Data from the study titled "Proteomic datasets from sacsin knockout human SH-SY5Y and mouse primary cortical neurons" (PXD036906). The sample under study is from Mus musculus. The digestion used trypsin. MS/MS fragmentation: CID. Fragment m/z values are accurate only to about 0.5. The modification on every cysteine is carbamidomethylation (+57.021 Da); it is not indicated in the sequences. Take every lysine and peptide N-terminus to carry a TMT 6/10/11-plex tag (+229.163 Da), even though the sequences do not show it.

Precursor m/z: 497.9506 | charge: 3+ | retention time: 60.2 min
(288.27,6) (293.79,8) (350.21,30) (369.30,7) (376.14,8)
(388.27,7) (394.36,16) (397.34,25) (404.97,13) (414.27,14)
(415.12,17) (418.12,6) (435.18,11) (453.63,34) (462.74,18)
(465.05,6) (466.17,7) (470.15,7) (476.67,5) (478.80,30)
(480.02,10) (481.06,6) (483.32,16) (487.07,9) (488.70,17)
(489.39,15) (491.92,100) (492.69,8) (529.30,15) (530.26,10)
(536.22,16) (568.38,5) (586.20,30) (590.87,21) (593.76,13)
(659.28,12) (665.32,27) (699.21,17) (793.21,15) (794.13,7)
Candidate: QEVLQETFIR
Match confidence: 99%
Precursor error: +0.3 ppm; Taxon: Mus musculus
What each peak is:
(288.27,6)[unassigned] (293.79,8)[unassigned] (350.21,30)[unassigned] (369.30,7)[unassigned] (376.14,8)[unassigned]
(388.27,7)[y6-H2O++] (394.36,16)[unassigned] (397.34,25)[y6++] (404.97,13)[unassigned] (414.27,14)[b5++]
(415.12,17)[unassigned] (418.12,6)[y3-NH3] (435.18,11)[y3] (453.63,34)[y7++] (462.74,18)[unassigned]
(465.05,6)[unassigned] (466.17,7)[unassigned] (470.15,7)[unassigned] (476.67,5)[unassigned] (478.80,30)[b6++]
(480.02,10)[unassigned] (481.06,6)[unassigned] (483.32,16)[unassigned] (487.07,9)[b2] (488.70,17)[unassigned]
(489.39,15)[unassigned] (491.92,100)[parent-H2O+++] (492.69,8)[unassigned] (529.30,15)[b7++] (530.26,10)[unassigned]
(536.22,16)[y4] (568.38,5)[unassigned] (586.20,30)[b3] (590.87,21)[unassigned] (593.76,13)[b8-H2O++]
(659.28,12)[b9++] (665.32,27)[y5] (699.21,17)[b4] (793.21,15)[y6] (794.13,7)[y6 M+1]